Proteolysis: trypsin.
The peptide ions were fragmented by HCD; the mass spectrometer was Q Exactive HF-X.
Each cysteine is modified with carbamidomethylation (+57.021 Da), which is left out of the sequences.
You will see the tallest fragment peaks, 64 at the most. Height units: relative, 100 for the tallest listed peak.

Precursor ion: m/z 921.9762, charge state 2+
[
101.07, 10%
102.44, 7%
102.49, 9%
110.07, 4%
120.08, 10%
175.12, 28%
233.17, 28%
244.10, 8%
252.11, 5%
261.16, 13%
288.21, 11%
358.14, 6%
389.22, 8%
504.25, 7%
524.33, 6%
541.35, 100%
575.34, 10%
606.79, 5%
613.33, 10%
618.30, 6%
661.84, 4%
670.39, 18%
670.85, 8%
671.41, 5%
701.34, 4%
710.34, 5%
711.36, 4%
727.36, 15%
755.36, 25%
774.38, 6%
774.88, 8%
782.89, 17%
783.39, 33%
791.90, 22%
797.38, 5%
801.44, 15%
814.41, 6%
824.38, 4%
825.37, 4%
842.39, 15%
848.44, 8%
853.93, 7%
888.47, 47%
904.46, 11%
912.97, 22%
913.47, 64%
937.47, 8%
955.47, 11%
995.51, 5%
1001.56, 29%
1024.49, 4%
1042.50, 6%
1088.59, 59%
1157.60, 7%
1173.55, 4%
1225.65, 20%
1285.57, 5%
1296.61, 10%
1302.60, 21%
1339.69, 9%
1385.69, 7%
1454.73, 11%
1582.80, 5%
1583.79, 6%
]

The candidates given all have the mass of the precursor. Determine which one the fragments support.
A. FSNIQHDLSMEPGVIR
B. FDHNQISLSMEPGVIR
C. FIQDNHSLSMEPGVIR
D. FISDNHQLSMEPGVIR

C, peptide FIQDNHSLSMEPGVIR.

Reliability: almost certain, 99%
Ion assignments:
  541.35 y5
  913.47 prec-NH3^2+
  1088.59 y10
  888.47 y8
  783.39 y14-NH3^2+
  1001.56 y9
  175.12 y1
  233.17 a2
  755.36 b6
  912.97 prec-H2O^2+
  791.90 y14^2+
  1302.60 b11
  1225.65 y11
  670.39 y6
  782.89 y14-H2O^2+
  842.39 b7
  727.36 a6
  801.44 y7
  261.16 b2
  955.47 b8
  1454.73 y13
  288.21 y2
  613.33 y11^2+
  101.07 immonium Q
  120.08 immonium F
  1339.69 y12
  244.10 internal-QD
  389.22 b3
  848.44 y15^2+
  937.47 b8-H2O
  504.25 b4
  1042.50 b9
  524.33 y5-NH3
  358.14 internal-QDN
  618.30 b5
  252.11 internal-NH
  1582.80 y14
  1285.57 b11-NH3
  825.37 b7-NH3
  1173.55 b10
  661.84 y12-NH3^2+
  1024.49 b9-H2O
  110.07 immonium H
  824.38 b7-H2O